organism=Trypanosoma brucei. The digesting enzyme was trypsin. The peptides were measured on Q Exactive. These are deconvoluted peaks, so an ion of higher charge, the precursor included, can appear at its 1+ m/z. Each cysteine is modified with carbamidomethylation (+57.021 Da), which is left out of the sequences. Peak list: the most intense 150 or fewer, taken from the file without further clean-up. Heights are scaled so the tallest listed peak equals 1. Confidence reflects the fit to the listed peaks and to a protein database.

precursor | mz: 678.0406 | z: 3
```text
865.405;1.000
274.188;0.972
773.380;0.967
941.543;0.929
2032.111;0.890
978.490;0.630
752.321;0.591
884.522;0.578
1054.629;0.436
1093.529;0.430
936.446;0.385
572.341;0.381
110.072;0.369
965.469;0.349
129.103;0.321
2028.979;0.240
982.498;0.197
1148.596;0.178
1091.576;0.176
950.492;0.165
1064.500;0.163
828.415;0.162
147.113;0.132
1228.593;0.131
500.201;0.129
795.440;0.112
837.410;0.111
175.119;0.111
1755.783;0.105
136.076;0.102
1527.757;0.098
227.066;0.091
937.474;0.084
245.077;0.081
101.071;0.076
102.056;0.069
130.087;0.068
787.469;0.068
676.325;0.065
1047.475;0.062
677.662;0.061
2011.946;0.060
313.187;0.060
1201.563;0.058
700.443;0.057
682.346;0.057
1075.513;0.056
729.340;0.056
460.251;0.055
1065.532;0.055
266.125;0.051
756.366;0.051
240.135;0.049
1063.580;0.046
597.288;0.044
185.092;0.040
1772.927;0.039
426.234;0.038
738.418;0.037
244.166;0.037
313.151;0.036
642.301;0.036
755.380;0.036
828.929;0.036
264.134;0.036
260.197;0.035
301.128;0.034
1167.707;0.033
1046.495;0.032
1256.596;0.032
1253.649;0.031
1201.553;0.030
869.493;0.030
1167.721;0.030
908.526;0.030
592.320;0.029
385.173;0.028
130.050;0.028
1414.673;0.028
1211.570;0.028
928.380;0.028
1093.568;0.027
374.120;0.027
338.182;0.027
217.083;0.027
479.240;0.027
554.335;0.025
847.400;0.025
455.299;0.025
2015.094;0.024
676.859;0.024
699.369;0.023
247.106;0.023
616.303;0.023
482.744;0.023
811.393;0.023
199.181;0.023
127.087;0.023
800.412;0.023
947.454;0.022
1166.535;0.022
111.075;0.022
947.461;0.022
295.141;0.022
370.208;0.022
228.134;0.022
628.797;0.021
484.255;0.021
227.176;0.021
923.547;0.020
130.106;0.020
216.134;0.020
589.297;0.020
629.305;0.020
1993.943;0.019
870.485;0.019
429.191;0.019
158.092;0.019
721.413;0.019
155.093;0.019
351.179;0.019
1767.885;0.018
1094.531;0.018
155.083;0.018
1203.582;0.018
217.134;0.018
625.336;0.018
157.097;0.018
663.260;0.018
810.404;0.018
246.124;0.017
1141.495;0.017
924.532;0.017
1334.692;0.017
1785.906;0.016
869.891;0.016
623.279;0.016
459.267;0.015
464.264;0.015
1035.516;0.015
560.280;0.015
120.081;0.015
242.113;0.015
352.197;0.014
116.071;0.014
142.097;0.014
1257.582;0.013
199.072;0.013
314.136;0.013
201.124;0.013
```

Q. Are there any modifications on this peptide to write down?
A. The answer is no.

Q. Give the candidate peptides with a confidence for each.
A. YRDTSEIILGPSKPSQIK
Chance of being right: 0.99

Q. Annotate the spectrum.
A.
Imm-Q	101.071
Imm-E	102.056
y1-18	129.103
y1-17	130.087
y1-18 M+1	130.106
Imm-Y	136.076
y1	147.113
int GPS	242.113
y2	260.197
int PSQ-18	295.141
int PSQ	313.151
int PSK	313.187
int GPSK	370.208
int PSQI	426.234
y5-18	554.335
y5	572.341
b5	623.279
int PSKPSQ	625.336
b6	752.321
y7	787.469
a7	837.410
b7-18	847.400
b7	865.405
y8	884.522
y9	941.543
a8	950.492
b8	978.490
y10	1054.629
a9	1063.580
b9	1091.576
b10	1148.596
y11	1167.707
b16	1772.927
precursor	2032.111

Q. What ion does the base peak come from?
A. Ion b7 is the peak at m/z 865.405: the first 7 residues (YRDTSEI), charge 1+.

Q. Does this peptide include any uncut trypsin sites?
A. 1, on the C-terminal side of R2.

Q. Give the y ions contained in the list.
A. y1, y2, y5, y7, y8, y9, y10 and y11.